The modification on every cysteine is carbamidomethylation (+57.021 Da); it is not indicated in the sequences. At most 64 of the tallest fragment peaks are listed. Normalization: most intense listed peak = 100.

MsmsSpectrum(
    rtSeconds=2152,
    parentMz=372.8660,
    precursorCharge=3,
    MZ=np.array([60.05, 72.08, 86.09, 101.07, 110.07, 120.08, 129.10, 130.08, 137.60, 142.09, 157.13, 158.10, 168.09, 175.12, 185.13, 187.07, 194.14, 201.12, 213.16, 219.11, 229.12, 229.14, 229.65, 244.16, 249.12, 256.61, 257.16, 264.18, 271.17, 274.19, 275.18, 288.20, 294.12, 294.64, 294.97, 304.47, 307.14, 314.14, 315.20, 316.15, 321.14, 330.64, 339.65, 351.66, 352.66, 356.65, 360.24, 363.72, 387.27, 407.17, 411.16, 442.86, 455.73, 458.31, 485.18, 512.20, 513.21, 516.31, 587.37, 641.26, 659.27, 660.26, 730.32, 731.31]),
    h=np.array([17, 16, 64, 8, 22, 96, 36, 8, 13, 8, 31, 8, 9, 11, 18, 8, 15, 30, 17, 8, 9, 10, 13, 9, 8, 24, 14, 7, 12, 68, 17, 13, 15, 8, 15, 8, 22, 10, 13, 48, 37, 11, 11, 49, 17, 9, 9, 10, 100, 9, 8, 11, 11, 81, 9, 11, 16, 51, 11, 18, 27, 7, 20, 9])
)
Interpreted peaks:
m/z 72.08: imm. V
m/z 86.09: imm. L/I
m/z 110.07: imm. H
m/z 120.08: imm. F
m/z 137.60: y2²⁺
m/z 157.13: internal AL-CO
m/z 175.12: y1
m/z 185.13: internal AL
m/z 194.14: y3²⁺
m/z 213.16: internal LV
m/z 219.11: internal FA
m/z 256.61: b5²⁺
m/z 257.16: y2-NH3
m/z 274.19: y2
m/z 321.14: b6-H2O²⁺
m/z 356.65: b7-H2O²⁺
m/z 387.27: y3
m/z 411.16: b4
m/z 458.31: y4
m/z 512.20: b5
m/z 641.26: b6-H2O
m/z 659.27: b6
m/z 730.32: b7
Suggested sequence: SGHETFALVR (prob. 99%)
Modifications: none
Formula: C49H77N15O15
Mass error: +3.4 ppm
Intensity explained: 54%
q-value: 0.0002
Observed mass: 1115.576 Da

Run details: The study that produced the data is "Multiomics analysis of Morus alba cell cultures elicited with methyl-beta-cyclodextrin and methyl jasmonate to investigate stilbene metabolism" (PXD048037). This sample is of Morus alba origin. Digestion enzyme: trypsin. Acquisition: CID on 6550 iFunnel Q-TOF LC/MS.